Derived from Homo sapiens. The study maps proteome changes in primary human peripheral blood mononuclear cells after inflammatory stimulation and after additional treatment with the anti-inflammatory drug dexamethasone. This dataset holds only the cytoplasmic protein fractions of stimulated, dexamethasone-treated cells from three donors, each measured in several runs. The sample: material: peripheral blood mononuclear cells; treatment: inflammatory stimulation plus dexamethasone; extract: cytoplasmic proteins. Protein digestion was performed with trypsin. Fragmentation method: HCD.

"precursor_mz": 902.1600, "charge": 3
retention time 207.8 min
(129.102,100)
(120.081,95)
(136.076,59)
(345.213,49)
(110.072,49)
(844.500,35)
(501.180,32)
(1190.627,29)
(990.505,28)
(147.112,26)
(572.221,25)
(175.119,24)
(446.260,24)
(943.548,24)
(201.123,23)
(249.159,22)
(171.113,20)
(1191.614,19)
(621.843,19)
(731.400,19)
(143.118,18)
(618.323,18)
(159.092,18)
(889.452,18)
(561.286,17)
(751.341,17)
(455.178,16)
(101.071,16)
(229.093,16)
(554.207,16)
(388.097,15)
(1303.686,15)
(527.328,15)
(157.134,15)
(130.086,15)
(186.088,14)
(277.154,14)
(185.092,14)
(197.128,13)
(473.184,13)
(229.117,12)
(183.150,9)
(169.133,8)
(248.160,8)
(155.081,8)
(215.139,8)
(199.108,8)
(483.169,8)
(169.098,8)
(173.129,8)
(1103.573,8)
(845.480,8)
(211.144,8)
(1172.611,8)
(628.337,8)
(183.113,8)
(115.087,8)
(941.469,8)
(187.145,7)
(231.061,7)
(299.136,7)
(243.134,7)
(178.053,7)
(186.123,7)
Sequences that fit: {"KFGGIDILVNNASAISLTNTLDTPTK with an M+1 precursor": "fairly confident"}
Calculated mass: 2702.4491 Da | Share of listed intensity explained: 45% | Backbone bonds with an ion: 15 of 25 | Species: Homo sapiens
Ions assigned:
immonium F	120.081
y1-H2O	129.102
y1-NH3	130.086
y1	147.112
y2	248.160
y3	345.213
y4	446.260
y5	561.286
b6	618.323
b12++	621.843
b7	731.400
b8	844.500
y8	889.452
b9	943.548
y9	990.505
y10	1103.573
y11-H2O	1172.611
y11	1190.627
y12	1303.686